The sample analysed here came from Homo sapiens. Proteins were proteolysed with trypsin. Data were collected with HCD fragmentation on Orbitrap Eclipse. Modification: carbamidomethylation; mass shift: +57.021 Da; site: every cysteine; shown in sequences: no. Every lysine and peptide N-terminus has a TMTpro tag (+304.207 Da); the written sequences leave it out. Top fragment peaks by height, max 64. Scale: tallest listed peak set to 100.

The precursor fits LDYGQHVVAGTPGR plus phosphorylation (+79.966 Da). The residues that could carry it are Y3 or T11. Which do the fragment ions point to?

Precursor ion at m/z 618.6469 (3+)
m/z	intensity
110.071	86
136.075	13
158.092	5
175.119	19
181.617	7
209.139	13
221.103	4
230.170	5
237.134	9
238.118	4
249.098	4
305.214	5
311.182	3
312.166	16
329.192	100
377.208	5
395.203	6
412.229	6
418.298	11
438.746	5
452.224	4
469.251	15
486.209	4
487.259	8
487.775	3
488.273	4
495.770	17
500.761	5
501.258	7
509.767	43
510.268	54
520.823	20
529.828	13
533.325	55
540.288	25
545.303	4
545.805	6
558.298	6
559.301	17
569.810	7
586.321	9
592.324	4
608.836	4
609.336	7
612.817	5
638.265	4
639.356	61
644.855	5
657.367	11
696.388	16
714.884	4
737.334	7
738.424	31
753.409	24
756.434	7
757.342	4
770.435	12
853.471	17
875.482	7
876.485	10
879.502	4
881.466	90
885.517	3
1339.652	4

Supporting ion data: b_6²⁺ at 509.767, b_4 at 753.409 and b_5 at 881.466. Fit: T11, not Y3. The modification is assigned to T11: LDYGQHVVAGT(+79.97)PGR.

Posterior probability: 99%
Peak labels: imm H (110.07); imm Y (136.08); y_1-NH3 (158.09); y_1 (175.12); int HV-CO (209.14); int HV (237.13); tag ion (305.21); y_3-H2O (311.18); y_3-NH3 (312.17); y_3 (329.19); y_4-H3PO4 (412.23); b_1 (418.30); y_5-H3PO4 (469.25); int YGQH (486.21); b_6-H2O²⁺ (500.76); b_6-NH3²⁺ (501.26); b_6²⁺ (509.77); b_6²⁺+i (510.27); b_2 (533.33); y_6-H3PO4 (540.29); b_7²⁺ (559.30); b_8²⁺ (608.84); y_6 (638.27); y_7-H3PO4 (639.36); b_3 (696.39); y_7 (737.33); y_8-H3PO4 (738.42); b_4 (753.41); a_5 (853.47); y_9-H3PO4 (875.48); b_5 (881.47)